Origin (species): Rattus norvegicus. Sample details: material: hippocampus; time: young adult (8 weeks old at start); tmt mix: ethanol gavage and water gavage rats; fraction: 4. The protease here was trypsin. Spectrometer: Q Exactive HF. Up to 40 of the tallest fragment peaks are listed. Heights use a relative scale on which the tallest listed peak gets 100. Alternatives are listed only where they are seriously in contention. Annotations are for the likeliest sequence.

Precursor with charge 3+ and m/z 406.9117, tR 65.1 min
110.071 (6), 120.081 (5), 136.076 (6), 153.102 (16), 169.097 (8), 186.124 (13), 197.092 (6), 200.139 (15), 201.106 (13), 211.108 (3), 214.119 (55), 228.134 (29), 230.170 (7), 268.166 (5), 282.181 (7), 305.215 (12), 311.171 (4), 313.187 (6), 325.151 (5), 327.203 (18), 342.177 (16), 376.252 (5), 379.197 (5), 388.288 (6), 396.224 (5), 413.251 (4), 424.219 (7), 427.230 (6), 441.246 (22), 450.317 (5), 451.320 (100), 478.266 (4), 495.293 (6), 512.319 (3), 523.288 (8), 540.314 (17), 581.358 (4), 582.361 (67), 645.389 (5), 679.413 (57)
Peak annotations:
| m/z | ion |
|---|---|
| 451.320 | y1 +K(tmtpro) |
| 582.361 | y2 +M |
| 679.413 | y3 +P |
| 214.119 | b2 +VN |
| 327.203 | b3 +I |
| 441.246 | b4 +N |
| 540.314 | b5 +V |
| 197.092 | b2-NH3 |
| 424.219 | b4-NH3 |
| 523.288 | b5-NH3 |
| 186.124 | a2 |
| 413.251 | a4 |
| 512.319 | a5 |
| 200.139 | internal NI-CO |
| 228.134 | internal NI |
| 311.171 | internal NVP |
| 342.177 | internal NIN |
| 305.215 | intact tag |
Plausible peptides: {"VNINVPMK(tmtpro)": "high, 99%"}
Mass error: +0.5 ppm | Explained intensity: 77% | Backbone bonds with an ion: 6 of 7 | Protein match: Cullin-1 (Cul1, A0A8I5Y0H0) | Protein positions: 682-689 | Taxon: Rattus norvegicus | Neutral mass: 1217.713 Da | Order not fixed by the main ion series: V1-N2